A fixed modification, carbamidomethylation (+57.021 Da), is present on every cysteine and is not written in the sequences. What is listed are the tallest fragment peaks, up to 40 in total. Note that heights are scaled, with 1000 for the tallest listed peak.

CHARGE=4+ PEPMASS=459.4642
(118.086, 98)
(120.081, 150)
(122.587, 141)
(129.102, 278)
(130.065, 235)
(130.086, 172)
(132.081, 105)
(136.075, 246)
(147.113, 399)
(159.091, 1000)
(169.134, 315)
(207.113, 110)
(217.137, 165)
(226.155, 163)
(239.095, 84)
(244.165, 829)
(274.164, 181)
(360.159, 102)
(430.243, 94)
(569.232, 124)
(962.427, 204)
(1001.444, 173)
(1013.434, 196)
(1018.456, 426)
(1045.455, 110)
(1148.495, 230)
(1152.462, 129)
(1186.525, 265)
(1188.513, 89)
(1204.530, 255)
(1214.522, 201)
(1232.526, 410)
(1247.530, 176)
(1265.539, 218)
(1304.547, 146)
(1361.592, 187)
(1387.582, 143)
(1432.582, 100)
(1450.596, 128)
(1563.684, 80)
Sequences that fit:
1. LMDPLLYEYAGTWPK plus a calcium ion in place of two protons (+37.947 Da), site not determined, 0.90
Precursor neutral mass: 1833.828 Da
Explained peaks: {"imm W": 159.091, "y2": 244.165, "y1": 147.113, "y1-H2O": 129.102, "imm Y": 136.075, "y10": 1265.539, "b8": 1013.434, "y11-NH3": 1361.592, "b10": 1247.530, "y1-NH3": 130.086, "a2": 217.137, "y2-H2O": 226.155, "b11": 1304.547, "b12-H2O": 1387.582, "y2++": 122.587, "y9": 1152.462, "y3-NH3++": 207.113, "b3": 360.159, "y3": 430.243}

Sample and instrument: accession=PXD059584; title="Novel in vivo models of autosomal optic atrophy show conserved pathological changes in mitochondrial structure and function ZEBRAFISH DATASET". The sample material stems from Danio rerio. Recorded for this sample: material: larval heads. Cleavage enzyme: trypsin. For these measurements the instrument was Q Exactive. Fragment m/z values are singly charged equivalents where a charge could be assigned, and as recorded otherwise.